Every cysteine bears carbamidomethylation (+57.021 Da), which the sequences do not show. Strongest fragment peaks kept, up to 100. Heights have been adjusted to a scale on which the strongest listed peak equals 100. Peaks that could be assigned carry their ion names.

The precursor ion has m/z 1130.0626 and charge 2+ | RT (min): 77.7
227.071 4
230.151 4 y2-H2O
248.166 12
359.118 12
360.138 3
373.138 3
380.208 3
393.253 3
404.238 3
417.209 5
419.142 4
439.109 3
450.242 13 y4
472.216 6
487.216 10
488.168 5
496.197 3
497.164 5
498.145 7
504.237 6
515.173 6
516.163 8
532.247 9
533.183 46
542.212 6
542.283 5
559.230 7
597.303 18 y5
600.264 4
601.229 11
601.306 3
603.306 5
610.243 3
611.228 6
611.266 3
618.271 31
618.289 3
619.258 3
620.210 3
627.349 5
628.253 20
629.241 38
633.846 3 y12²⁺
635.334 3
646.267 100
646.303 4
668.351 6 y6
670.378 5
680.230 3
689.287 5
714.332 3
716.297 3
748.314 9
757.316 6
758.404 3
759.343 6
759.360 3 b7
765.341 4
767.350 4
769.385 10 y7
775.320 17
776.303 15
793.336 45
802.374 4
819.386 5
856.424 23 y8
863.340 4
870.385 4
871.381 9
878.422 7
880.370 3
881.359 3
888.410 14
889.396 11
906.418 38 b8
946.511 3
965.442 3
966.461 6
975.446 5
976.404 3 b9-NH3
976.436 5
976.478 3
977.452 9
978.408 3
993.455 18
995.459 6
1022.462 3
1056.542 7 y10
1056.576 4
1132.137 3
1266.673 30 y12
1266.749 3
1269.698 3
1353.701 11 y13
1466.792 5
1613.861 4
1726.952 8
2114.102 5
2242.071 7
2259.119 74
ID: PSEANIFM(ox)SPISISTAFAMTK (prob. 0.75)

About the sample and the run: Peptides were produced with trypsin as the protease. MS/MS acquired on timsTOF Pro.